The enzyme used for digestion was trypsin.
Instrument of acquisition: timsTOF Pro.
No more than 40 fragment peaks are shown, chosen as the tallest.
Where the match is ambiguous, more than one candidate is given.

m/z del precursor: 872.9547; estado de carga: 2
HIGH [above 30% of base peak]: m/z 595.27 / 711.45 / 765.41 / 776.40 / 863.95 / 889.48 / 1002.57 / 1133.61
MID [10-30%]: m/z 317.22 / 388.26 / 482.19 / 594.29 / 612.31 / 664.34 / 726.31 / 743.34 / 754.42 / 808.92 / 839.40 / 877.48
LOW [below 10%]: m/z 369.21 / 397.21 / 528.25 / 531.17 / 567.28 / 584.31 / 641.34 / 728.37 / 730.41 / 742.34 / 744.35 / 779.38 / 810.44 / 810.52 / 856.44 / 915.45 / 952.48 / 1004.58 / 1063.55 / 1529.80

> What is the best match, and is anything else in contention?
QSPEGLMLLC(+57.02)EVALGK
Estimated probability: 0.99

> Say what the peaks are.
y3 at 317.22 | y4 at 388.26 | internal-PEGL at 397.21 | b5-NH3 at 482.19 | internal-PEGLM at 528.25 | a6 at 584.31 | b6-H2O at 594.29 | b6-NH3 at 595.27 | b6 at 612.31 | internal-PEGLML at 641.34 | b7-NH3 at 726.31 | b7 at 743.34 | y14^2 at 765.41 | y7 at 776.40 | y15^2 at 808.92 | b8-NH3 at 839.40 | precursor-H2O^2 at 863.95 | y8 at 889.48 | b9-NH3 at 952.48 | y9 at 1002.57 | y10 at 1133.61 | y14 at 1529.80

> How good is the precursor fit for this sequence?
Against the calculated m/z of 872.9522, the error is +2.8 ppm.